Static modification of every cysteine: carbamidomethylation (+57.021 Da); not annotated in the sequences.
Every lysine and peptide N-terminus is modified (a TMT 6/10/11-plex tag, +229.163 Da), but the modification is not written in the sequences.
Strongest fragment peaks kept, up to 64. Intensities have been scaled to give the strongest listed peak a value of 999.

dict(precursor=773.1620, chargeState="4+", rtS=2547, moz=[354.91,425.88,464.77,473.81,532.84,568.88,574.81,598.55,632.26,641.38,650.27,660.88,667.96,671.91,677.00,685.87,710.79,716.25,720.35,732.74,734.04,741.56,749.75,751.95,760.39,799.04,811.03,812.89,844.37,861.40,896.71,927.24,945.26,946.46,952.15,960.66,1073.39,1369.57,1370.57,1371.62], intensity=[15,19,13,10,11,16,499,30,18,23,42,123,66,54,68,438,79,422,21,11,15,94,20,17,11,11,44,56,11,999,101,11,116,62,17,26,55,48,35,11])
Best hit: SSQQPSTPQQAPPGQPQQGTFVAHK
Posterior probability: 90%
Formula: C129[13C]8H215N37[15N]2O42; Monoisotopic mass: 3088.6096 Da; Error: +3.0 ppm; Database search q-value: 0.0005; From protein: Zinc finger CCCH domain-containing protein 18 (ZC3H18, Q86VM9); Residues: 790-814; Taxon: Homo sapiens; Observed mass: 3088.619 Da; Order not fixed by the main ion series: S1-T7, P8-Q9, P13-K25
Peak labels: 861.40 is y14++; 574.81 is y14+++; 945.26 is b7; 896.71 is y15++; 946.46 is b7 13C; 812.89 is y13++; 1073.39 is y18++; 1369.57 is b11; 1370.57 is b11 13C; 960.66 is y16++

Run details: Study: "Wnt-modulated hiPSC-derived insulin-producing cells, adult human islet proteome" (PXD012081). Derived from Homo sapiens. Recorded for this sample: run type: fraction series; material: hiPSC-derived pancreatic endocrine cells and adult pancreatic islets (mixed in TMT pool); extract: basic pH reversed-phase peptide fraction. The peptides result from digestion with trypsin. Recorded with CID fragmentation (instrument: Orbitrap Fusion). Fragments were measured at unit resolution, so match them within 0.5 m/z.